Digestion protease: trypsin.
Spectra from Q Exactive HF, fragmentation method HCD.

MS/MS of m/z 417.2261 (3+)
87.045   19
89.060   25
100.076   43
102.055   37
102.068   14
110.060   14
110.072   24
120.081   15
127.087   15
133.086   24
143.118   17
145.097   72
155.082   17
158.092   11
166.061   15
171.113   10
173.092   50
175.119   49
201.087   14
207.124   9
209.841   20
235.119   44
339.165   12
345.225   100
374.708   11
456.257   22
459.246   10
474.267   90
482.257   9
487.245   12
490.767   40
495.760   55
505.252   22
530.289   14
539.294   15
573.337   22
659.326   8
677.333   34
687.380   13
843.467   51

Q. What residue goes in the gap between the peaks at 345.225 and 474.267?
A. The residue mass of glutamate (E) is 129.043, which matches the gap of 129.042.

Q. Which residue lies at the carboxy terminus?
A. Residue: arginine (R).

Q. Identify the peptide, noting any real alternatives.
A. ATPHGVNVEGLR (99%)

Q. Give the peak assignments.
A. 175.119 is y1 +R; 345.225 is y3 +GL; 474.267 is y4 +E; 573.337 is y5 +V; 687.380 is y6 +N; 843.467 is y8 +GV; 490.767 is y9 2+ +H; 539.294 is y10 2+ +P; 173.092 is b2 +AT; 677.333 is b7; 158.092 is y1-NH3; 456.257 is y4-H2O; 482.257 is y9-NH3 2+; 530.289 is y10-H2O 2+; 155.082 is b2-H2O; 659.326 is b7-H2O; 145.097 is a2; 143.118 is internal GL-CO; 171.113 is internal GL; 207.124 is internal PH-CO; 235.119 is internal PH; 505.252 is internal PHGVN; 102.055 is imm E; 110.072 is imm H